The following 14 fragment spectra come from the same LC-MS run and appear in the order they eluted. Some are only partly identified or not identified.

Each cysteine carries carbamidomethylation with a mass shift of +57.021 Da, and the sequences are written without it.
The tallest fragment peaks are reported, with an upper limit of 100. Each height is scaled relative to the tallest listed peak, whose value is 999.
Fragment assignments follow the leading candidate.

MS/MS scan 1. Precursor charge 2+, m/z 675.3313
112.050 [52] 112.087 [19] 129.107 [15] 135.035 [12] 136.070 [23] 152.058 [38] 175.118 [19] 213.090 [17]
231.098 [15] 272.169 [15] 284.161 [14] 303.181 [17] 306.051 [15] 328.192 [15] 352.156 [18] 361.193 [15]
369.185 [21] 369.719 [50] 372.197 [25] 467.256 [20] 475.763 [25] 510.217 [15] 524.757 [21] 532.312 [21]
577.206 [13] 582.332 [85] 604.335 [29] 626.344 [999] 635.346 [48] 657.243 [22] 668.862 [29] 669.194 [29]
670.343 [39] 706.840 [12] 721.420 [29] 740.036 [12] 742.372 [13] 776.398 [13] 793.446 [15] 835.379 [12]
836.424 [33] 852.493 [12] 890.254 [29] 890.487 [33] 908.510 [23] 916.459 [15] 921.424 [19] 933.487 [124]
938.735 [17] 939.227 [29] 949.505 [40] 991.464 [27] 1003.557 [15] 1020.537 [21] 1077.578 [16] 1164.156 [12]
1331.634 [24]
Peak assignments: {"y3 +AGR": 303.18, "y7": 836.42, "y9 2+ +PD": 524.76, "y9-H3PO4 2+": 475.76, "y10-H3PO4 2+": 532.31, "b3-H2O": 284.16, "b11-H3PO4": 1077.58, "int. PD": 213.09, "imm. R-NH3": 112.09}
Best hit: TSLPDRPIS(+79.97)AGR
P(correct): 0.98
Modified residues: phosphorylation on S9 | Elemental formula: C53H93N18O21P | Calculated mass: 1348.6500 Da

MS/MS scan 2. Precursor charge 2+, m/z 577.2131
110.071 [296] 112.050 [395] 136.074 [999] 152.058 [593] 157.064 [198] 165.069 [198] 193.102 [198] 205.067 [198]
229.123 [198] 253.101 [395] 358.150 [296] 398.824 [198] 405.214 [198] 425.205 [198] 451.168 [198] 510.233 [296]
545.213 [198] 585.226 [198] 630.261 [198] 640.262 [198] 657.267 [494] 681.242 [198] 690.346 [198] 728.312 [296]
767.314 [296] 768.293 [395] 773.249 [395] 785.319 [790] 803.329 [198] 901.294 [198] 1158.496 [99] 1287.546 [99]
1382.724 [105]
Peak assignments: {"y6": 585.23, "b7": 773.25, "b9 +AG": 901.29, "b9-H3PO4": 803.33, "p-CH4SO 2+": 545.21, "imm. Y": 136.07}
Best hit: S(+79.97)SSNIGM(+15.99)AGYA
P(correct): 0.15
Alternatives: SS(+79.97)SNIGM(+15.99)AGYA [0.15]; SSS(+79.97)NIGM(+15.99)AGYA [0.05]
The doubt is over which residue is modified.

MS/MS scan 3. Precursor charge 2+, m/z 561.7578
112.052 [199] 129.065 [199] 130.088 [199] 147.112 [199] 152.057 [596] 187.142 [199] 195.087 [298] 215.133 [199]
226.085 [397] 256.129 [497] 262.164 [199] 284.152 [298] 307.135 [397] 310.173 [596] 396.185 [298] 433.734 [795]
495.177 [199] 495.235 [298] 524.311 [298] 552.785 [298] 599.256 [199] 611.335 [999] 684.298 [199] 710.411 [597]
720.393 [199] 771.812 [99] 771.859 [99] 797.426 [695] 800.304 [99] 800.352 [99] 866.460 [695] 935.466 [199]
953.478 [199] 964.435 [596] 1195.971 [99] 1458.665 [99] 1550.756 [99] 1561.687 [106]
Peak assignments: {"y1 +K": 147.11, "y2 +Y": 310.17, "y4 +TL": 524.31, "y5 +S": 611.34, "y6 +V": 710.41, "y7 +S": 797.43, "y8 +S(+79.97)": 964.44, "y1-NH3": 130.09, "y8-H3PO4": 866.46, "y8-H3PO4 2+": 433.73, "y9-H3PO4": 953.48}
Best hit: ASS(+79.97)SVSTLYK
P(correct): 0.70
Alternatives: ASSS(+79.97)VSTLYK [0.25]
The doubt is over which residue is modified.

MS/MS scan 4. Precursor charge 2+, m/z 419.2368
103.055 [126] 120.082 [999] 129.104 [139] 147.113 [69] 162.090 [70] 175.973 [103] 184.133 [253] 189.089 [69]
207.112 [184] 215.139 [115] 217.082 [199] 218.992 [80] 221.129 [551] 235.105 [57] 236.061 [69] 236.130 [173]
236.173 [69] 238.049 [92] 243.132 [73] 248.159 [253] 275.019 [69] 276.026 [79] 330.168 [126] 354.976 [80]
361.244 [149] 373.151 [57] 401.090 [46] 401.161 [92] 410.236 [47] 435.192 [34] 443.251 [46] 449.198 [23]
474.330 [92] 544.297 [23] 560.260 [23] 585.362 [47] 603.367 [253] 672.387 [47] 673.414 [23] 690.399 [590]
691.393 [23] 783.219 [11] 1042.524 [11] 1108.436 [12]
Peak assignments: {"y1 +K": 147.11, "y2 +T": 248.16, "y3 +L": 361.24, "y4 +I": 474.33, "y5 +E": 603.37, "y6 +S": 690.40, "b2 +FS": 235.11, "y5-H2O": 585.36, "y6-H2O": 672.39, "a2": 207.11, "p-H2O 2+": 410.24, "int. LT": 215.14, "int. SE": 217.08, "int. EI": 243.13, "int. SEIL": 443.25, "imm. F": 120.08}
Best hit: FSEILTK
P(correct): 0.98
Modified residues: none | Elemental formula: C39H64N8O12 | Calculated mass: 836.4644 Da

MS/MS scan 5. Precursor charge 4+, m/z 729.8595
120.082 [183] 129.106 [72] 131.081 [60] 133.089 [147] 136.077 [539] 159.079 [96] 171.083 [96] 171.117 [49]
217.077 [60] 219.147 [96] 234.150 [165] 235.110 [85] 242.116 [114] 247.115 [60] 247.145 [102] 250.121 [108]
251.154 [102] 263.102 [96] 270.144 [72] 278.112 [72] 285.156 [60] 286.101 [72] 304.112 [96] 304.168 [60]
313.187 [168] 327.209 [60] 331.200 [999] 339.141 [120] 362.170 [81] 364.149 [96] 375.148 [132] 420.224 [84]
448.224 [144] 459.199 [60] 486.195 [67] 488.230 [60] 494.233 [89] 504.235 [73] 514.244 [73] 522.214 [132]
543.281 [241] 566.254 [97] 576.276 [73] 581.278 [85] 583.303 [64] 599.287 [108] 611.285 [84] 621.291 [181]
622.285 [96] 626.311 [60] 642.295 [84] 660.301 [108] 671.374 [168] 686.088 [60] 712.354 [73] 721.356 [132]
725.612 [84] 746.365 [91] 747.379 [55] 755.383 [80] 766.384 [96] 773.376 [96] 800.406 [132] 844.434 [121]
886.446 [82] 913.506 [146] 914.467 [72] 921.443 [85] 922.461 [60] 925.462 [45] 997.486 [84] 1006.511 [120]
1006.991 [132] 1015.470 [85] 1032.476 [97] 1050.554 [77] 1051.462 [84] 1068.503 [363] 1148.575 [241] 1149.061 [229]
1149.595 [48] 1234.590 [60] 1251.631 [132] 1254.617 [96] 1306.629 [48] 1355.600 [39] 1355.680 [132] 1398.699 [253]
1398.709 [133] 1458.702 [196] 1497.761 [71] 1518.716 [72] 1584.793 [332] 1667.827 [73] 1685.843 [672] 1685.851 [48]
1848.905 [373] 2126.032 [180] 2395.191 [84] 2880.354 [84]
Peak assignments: nothing assigned
Best hit: unassigned

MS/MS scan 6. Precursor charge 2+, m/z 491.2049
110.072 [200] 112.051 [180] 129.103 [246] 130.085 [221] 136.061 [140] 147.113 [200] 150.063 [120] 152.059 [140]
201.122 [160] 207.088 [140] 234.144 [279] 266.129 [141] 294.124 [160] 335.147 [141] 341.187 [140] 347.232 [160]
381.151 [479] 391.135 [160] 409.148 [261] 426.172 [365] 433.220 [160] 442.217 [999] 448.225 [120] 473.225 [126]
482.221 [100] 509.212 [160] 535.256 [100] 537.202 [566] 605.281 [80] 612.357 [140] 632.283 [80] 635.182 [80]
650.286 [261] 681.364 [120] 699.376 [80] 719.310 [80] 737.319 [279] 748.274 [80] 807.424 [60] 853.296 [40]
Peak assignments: {"y1 +K": 147.11, "y2 +S": 234.14, "y3 +I": 347.23, "y5 +HQ": 612.36, "b5": 635.18, "b6 +I": 748.27, "y1-H2O": 129.10, "y1-NH3": 130.09, "y6-H3PO4": 681.36, "y6-H3PO4 2+": 341.19, "b4-H3PO4": 409.15, "b5-H3PO4": 537.20, "b6-H3PO4": 650.29, "b7-H3PO4": 737.32, "p-H3PO4 2+": 442.22, "int. HQ": 266.13, "imm. H": 110.07}
Best hit: SDS(+79.97)HQISK
P(correct): 0.60
Alternatives: S(+79.97)DSHQISK [0.35]
The doubt is over which residue is modified.

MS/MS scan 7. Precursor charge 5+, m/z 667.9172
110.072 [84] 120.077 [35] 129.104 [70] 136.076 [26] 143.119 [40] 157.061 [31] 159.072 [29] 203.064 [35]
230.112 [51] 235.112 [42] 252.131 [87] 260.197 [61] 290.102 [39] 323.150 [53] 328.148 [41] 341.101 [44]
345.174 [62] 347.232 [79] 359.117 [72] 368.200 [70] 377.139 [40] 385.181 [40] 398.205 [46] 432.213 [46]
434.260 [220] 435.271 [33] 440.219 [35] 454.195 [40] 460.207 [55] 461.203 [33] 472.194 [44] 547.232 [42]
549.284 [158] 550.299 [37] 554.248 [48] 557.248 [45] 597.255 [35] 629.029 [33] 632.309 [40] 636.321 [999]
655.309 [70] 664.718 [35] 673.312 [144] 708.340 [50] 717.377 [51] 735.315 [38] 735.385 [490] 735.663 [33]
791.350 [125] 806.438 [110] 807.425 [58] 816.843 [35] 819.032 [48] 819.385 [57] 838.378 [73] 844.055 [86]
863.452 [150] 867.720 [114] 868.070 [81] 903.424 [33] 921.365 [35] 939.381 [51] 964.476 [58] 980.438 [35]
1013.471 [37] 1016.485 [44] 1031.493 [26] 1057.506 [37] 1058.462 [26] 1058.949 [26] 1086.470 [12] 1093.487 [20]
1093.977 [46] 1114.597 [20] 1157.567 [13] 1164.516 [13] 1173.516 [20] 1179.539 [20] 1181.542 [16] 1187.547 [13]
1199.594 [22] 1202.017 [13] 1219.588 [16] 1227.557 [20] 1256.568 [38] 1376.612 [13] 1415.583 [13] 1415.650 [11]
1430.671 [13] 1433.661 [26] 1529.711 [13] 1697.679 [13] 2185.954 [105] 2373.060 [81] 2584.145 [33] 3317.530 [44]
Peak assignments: {"y2 +LK": 260.20, "y3 +S": 347.23, "y4 +S": 434.26, "y5 +D": 549.28, "y6 +S": 636.32, "y7 +V": 735.39, "y7 2+": 368.20, "y8 +A": 806.44, "y9 +G": 863.45, "y10 +T": 964.48, "b3 +KTD": 345.17, "b9": 939.38, "b15 2+": 816.84, "b19 2+": 1058.95, "b20 3+ +S": 735.32, "b22 3+ +PA": 791.35, "b24 3+ +TG": 844.06, "b25 3+ +A": 867.72, "y7-H2O": 717.38, "y27-NH3 2+": 1415.65, "b3-NH3": 328.15, "b5-NH3": 472.19, "b7-H3PO4": 673.31, "b7-H2O 2+": 377.14, "b9-H2O": 921.37, "b20-H2O": 2185.95, "b20-H2O 2+": 1093.49, "b20-NH3 2+": 1093.98, "b24-H2O 2+": 1256.57, "b25-NH3": 2584.15, "int. SD": 203.06, "int. ATG": 230.11, "int. PATGA": 398.21, "int. HGQH": 460.21, "imm. H": 110.07, "imm. Y": 136.08}
Best hit: KTDGSTT(+79.97)PAYAHGQHHSIFSPATGAVSDSSLK
P(correct): 0.50
Alternatives: KTDGS(+79.97)TTPAYAHGQHHSIFSPATGAVSDSSLK [0.15]; KTDGST(+79.97)TPAYAHGQHHSIFSPATGAVSDSSLK [0.15]; KTDGSTTPAYAHGQHHSIFS(+79.97)PATGAVSDSSLK [0.05]
The doubt is over which residue is modified.
From protein: Phosphoenolpyruvate carboxykinase (ATP) 1 (PCK1, Q9T074)

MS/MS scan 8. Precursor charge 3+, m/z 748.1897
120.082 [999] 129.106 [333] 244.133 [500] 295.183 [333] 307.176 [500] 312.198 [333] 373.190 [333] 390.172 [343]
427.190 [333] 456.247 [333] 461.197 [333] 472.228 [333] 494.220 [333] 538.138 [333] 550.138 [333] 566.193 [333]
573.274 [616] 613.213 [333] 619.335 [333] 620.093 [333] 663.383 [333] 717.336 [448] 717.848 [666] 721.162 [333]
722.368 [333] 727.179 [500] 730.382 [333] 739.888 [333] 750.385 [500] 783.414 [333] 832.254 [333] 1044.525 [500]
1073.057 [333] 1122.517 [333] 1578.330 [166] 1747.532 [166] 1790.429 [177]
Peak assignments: nothing assigned
Best hit: unidentified

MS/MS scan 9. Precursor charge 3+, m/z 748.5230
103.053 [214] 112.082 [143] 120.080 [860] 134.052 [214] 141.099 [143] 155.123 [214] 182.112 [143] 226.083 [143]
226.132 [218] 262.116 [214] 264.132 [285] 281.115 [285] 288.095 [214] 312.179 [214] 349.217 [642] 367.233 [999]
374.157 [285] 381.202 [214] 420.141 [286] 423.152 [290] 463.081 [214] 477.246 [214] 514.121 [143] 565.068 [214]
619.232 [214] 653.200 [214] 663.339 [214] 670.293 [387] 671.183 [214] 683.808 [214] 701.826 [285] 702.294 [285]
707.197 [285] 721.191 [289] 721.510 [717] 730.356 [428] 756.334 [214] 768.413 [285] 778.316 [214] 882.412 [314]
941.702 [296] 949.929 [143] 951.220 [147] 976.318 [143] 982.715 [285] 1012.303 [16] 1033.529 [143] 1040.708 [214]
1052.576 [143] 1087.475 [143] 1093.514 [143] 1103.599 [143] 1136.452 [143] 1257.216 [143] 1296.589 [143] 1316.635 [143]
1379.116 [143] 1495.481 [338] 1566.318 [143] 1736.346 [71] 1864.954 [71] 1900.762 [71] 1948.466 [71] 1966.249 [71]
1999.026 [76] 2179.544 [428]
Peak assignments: nothing assigned
Best hit: no peptide assigned

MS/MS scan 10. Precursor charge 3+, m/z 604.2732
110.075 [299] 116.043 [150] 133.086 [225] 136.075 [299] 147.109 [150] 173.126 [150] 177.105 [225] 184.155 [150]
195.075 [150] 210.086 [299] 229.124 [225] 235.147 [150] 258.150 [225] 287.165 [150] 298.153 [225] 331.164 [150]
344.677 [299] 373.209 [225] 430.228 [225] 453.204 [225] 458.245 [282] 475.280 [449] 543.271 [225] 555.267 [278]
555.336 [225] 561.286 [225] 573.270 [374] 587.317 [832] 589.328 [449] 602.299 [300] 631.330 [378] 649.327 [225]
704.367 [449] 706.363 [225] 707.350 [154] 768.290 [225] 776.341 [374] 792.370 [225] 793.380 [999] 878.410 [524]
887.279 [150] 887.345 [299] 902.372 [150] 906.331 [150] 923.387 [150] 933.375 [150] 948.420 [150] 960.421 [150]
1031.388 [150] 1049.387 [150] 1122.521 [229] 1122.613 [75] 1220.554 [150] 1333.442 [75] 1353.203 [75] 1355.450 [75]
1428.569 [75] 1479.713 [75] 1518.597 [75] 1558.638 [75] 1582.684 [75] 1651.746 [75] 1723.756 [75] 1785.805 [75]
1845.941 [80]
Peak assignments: {"y1 +K": 147.11, "y4 +SLQ": 475.28, "y8": 878.41, "y10 +PF": 1122.52, "y15": 1723.76, "b8": 933.38, "y5-NH3": 573.27, "b7-H2O": 768.29, "b7-H3PO4 2+": 344.68, "b14-H2O": 1518.60}
Best hit: SS(+79.97)PLHSPFSSNDSLQK
P(correct): 0.20
Alternatives: SSPLHS(+79.97)PFSSNDSLQK [0.20]; S(+79.97)SPLHSPFSSNDSLQK [0.05]
The doubt is over which residue is modified.

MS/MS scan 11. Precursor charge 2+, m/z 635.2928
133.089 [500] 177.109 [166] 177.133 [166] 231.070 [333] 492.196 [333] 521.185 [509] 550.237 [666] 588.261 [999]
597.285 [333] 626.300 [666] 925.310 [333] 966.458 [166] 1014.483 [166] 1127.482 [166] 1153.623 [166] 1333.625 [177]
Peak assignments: nothing assigned
Best hit: no peptide assigned

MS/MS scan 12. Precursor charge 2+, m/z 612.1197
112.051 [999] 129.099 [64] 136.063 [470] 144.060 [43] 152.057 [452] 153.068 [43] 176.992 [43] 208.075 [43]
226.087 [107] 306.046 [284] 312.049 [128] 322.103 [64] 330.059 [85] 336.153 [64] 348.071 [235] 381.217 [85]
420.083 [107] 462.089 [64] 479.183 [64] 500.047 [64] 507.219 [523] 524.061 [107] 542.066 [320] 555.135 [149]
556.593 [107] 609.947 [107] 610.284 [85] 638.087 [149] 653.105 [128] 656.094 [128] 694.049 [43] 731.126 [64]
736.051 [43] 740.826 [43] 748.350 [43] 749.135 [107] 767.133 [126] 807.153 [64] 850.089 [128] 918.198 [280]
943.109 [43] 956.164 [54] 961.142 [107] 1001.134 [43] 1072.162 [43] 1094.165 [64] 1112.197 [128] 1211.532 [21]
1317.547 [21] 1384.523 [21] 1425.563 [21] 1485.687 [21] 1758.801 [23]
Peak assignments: nothing assigned
Best hit: no reliable match

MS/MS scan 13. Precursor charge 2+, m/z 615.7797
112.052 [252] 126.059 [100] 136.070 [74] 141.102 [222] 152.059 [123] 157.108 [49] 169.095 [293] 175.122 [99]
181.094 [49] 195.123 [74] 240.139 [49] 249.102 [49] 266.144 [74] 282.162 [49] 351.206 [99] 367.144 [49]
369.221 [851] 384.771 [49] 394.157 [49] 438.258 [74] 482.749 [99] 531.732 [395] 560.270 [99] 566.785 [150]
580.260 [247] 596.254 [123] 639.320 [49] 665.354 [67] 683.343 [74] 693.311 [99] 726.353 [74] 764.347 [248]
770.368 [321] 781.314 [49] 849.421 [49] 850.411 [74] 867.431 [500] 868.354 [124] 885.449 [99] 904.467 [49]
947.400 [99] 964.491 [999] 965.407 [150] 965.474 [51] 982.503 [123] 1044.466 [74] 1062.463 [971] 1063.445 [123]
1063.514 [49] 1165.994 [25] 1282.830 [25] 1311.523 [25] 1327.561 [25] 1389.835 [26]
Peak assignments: {"y1 +R": 175.12, "y3 +PP": 369.22, "y7": 781.31, "y8 +S": 868.35, "y9 +P": 965.41, "y10 +P": 1062.46, "y10 2+": 531.73, "y11 2+ +P": 580.26, "b2 +AP": 169.10, "y1-H2O": 157.11, "y7-H3PO4": 683.34, "y8-H3PO4": 770.37, "y9-H3PO4": 867.43, "y9-H2O": 947.40, "y10-H3PO4": 964.49, "y10-H2O": 1044.47, "y10-H3PO4 2+": 482.75, "b9-H3PO4": 764.35, "a2": 141.10, "p-H3PO4 2+": 566.79}
Best hit: APPPSSTGS(+79.97)PPR
P(correct): 0.50
Alternatives: APPPSS(+79.97)TGSPPR [0.25]; APPPSST(+79.97)GSPPR [0.20]
The doubt is over which residue is modified.

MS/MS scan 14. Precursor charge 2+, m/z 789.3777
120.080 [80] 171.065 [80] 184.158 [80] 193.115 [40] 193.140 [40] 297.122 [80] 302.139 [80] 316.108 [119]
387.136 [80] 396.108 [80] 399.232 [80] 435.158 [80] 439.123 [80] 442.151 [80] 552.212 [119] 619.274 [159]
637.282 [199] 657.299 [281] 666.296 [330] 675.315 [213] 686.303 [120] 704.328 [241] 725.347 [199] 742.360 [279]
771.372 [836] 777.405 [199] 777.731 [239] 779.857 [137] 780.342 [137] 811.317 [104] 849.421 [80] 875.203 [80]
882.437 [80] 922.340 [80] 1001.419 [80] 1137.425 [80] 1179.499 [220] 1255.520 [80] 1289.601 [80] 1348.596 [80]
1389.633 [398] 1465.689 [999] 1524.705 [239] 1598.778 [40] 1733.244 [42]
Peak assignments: nothing assigned
Best hit: not identified

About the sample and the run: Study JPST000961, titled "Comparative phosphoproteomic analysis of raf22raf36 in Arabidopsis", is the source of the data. Organism(s): Arabidopsis thaliana. The study examines how the Raf-like kinases Raf36 and Raf22, which act downstream of SnRK2 kinases, shape abscisic acid (ABA) signalling in Arabidopsis. Phosphoproteomes of wild-type and raf22raf36-1 double mutant plants were compared to find proteins phosphorylated downstream of these kinases. Proteolysis: trypsin. The data come from TripleTOF 5600.